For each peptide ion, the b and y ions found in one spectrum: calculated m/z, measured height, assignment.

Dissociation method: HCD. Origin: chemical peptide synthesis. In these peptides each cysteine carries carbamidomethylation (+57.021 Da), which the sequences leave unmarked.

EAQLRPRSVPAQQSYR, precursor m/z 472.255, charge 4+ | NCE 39
<peaks>
175.119 (int. 100) "y1+"
201.087 (int. 10) "b2+"
329.146 (int. 5) "b3+"
338.182 (int. 34) "y2+"
425.214 (int. 90) "y3+"
426.246 (int. 10) "b7++"
469.762 (int. 34) "b8++"
519.296 (int. 70) "b9++"
553.273 (int. 70) "y4+"
567.823 (int. 19) "b10++"
603.341 (int. 63) "b11++"
667.370 (int. 15) "b12++"
</peaks>

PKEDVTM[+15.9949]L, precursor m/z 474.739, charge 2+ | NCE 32
<peaks>
132.102 (int. 61) "y1+"
226.155 (int. 71) "b2+"
279.137 (int. 91) "y2+"
335.674 (int. 16) "b6++"
355.198 (int. 33) "b3+"
380.185 (int. 32) "y3+"
409.192 (int. 42) "b7++"
470.225 (int. 74) "b4+"
569.293 (int. 62) "b5+"
670.341 (int. 100) "b6+"
817.376 (int. 51) "b7+"
851.418 (int. 19) "y7+"
</peaks>

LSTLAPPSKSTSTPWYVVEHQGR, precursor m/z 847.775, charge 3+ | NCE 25
<peaks>
175.119 (int. 2) "y1+"
201.123 (int. 2) "b2+"
232.140 (int. 3) "y2+"
302.171 (int. 6) "b3+"
360.199 (int. 5) "y3+"
363.188 (int. 3) "y6++"
412.722 (int. 2) "y7++"
415.255 (int. 7) "b4+"
486.292 (int. 25) "b5+"
494.254 (int. 4) "y8++"
497.258 (int. 11) "y4+"
583.345 (int. 2) "b6+"
626.300 (int. 13) "y5+"
635.820 (int. 25) "y10++"
686.344 (int. 53) "y11++"
725.369 (int. 22) "y6+"
777.912 (int. 2) "b15++"
823.900 (int. 2) "y14++"
824.437 (int. 17) "y7+"
859.443 (int. 4) "b16++"
908.978 (int. 2) "b17++"
931.463 (int. 2) "y16++"
979.990 (int. 8) "y17++"
987.501 (int. 12) "y8+"
1028.516 (int. 100) "y18++"
1064.035 (int. 15) "y19++"
1091.563 (int. 3) "b20++"
1155.592 (int. 2) "b21++"
1170.636 (int. 2) "b12+"
1173.580 (int. 5) "y9+"
1270.633 (int. 10) "y10+"
1271.684 (int. 14) "b13+"
1559.760 (int. 2) "y13+"
</peaks>

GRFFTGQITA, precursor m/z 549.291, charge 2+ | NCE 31
<peaks>
191.103 (int. 47) "y2+"
214.130 (int. 2) "b2+"
304.187 (int. 2) "y3+"
333.672 (int. 2) "b6++"
361.198 (int. 1) "b3+"
397.701 (int. 5) "b7++"
454.243 (int. 2) "b8++"
504.767 (int. 14) "b9++"
508.267 (int. 6) "b4+"
609.314 (int. 14) "b5+"
666.336 (int. 13) "b6+"
794.394 (int. 100) "b7+"
907.478 (int. 35) "b8+"
</peaks>

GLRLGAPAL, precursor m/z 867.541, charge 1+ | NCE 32
<peaks>
171.113 (int. 6) "b2+"
300.192 (int. 100) "y3+"
327.214 (int. 46) "b3+"
371.229 (int. 18) "y4+"
440.298 (int. 10) "b4+"
497.319 (int. 8) "b5+"
568.357 (int. 32) "b6+"
697.436 (int. 6) "y7+"
736.446 (int. 16) "b8+"
</peaks>